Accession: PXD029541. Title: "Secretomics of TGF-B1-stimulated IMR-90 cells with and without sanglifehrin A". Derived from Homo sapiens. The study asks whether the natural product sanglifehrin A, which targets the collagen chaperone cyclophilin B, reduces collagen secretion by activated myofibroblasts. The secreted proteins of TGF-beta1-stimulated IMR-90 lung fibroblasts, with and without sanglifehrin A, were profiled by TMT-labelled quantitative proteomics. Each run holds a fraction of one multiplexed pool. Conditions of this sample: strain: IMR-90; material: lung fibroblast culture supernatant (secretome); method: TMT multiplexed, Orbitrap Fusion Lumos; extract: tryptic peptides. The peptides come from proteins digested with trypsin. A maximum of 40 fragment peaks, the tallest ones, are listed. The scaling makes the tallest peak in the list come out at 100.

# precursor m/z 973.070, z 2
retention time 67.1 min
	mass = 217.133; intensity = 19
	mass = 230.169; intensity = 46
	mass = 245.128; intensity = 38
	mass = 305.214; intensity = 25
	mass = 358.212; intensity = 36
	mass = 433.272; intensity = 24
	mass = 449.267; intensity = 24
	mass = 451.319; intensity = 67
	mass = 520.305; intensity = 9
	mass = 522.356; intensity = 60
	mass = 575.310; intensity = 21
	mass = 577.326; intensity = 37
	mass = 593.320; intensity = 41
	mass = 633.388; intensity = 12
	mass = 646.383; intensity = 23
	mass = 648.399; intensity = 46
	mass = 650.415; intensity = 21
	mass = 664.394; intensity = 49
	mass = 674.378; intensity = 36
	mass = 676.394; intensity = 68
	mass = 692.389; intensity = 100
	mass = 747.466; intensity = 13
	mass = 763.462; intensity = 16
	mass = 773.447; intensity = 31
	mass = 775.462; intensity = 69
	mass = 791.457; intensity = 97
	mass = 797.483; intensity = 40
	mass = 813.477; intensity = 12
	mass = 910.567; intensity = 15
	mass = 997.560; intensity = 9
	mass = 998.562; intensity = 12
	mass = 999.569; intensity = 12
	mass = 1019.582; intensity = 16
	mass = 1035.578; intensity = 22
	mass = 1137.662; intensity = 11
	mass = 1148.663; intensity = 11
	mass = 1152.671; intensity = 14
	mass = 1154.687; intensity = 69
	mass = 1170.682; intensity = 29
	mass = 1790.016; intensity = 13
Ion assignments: none made
Suggested sequence: unassigned